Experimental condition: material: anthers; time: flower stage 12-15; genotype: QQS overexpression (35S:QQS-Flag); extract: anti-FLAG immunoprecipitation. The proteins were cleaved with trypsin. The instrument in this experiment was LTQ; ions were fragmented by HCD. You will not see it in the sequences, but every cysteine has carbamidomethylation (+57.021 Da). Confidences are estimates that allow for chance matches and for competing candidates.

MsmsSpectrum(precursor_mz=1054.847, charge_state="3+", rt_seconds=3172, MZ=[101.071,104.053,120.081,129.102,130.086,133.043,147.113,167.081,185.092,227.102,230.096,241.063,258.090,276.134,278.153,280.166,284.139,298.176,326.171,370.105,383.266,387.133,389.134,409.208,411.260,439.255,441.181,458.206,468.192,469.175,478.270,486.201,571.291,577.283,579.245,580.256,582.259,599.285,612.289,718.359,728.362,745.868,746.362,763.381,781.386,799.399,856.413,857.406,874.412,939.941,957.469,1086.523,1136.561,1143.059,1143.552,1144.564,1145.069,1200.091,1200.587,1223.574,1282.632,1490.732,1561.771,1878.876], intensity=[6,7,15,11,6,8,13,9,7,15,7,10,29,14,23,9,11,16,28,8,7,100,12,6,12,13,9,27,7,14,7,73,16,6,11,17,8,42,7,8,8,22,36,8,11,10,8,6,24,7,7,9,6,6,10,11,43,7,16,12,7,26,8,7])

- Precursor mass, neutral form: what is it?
  (m/z − 1.00728) × 3 = 3161.519 Da.

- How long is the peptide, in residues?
  The peptide is 28 residues long.

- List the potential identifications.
  CPEVLFQPSLIGMEAPGIHETTYNSIMK
Match probability: 0.99

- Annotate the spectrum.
  147.11 is y1, 278.15 is y2, 478.27 is y4, 957.47 is y8, 1086.52 is y9, 1223.57 is y10, 612.29 is y10²⁺, 1490.73 is y13, 745.87 is y13²⁺, 1561.77 is y14, 781.39 is y14²⁺, 1878.88 is y17, 939.94 is y17²⁺, 1145.07 is y21²⁺, 1282.63 is y23²⁺, 258.09 is b2, 387.13 is b3, 486.20 is b4, 599.29 is b5, 746.36 is b6, 874.41 is b7, 129.10 is y1-H2O, 130.09 is y1-NH3, 1136.56 is y21-NH3²⁺, 1200.09 is y22-H2O²⁺, 1200.59 is y22-NH3²⁺, 468.19 is b4-H2O, 133.04 is a1, 230.10 is a2, 458.21 is a4, 571.29 is a5, 718.36 is a6, 167.08 is internal-PS-H2O, 185.09 is internal-PS, 227.10 is internal-PE, 276.13 is internal-FQ, 280.17 is internal-PSL-H2O, 298.18 is internal-PSL, 326.17 is internal-PEV, 411.26 is internal-PSLI, 439.26 is internal-PEVL, 101.07 is immonium Q, 104.05 is immonium M, 120.08 is immonium F

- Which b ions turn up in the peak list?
  b2, b3, b4, b5, b6 and b7.

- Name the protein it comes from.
  Actin-7 (ACT7, P53492), residues 259 to 286.

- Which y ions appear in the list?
  y1, y2, y4, y8, y9, y10, y13, y14, y17, y21 and y23.